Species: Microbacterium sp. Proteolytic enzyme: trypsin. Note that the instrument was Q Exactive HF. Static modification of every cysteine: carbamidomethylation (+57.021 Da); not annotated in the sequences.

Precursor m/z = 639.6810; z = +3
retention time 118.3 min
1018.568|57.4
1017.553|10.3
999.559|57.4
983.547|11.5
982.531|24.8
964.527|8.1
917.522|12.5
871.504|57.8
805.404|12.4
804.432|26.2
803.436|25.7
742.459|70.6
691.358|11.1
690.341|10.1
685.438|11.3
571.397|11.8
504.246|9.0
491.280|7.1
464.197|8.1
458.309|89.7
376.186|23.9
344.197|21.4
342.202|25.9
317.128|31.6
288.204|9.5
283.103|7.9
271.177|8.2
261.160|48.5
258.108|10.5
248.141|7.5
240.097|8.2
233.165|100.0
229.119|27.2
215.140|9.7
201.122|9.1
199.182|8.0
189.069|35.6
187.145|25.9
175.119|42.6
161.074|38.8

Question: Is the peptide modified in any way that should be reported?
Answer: Modifications to report: none.

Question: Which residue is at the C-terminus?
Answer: That is arginine (R).

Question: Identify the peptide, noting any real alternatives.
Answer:
1. GMQFLDLIQEGNLGLIR	confident

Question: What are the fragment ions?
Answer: 161.07 a2, 175.12 y1, 189.07 b2, 201.12 LD-CO internal, 229.12 LD internal, 233.17 FL-CO internal, 240.10 QE-H2O internal, 258.11 QE internal, 261.16 FL internal, 271.18 y2-NH3, 288.20 y2, 317.13 b3, 342.20 LDL internal, 376.19 FLD internal, 458.31 y4, 464.20 b4, 491.28 y9-H2O^2, 504.25 QFLD internal, 571.40 y5, 685.44 y6, 742.46 y7, 871.50 y8, 982.53 y9-NH3, 999.56 y9

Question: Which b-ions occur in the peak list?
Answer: b2, b3 and b4.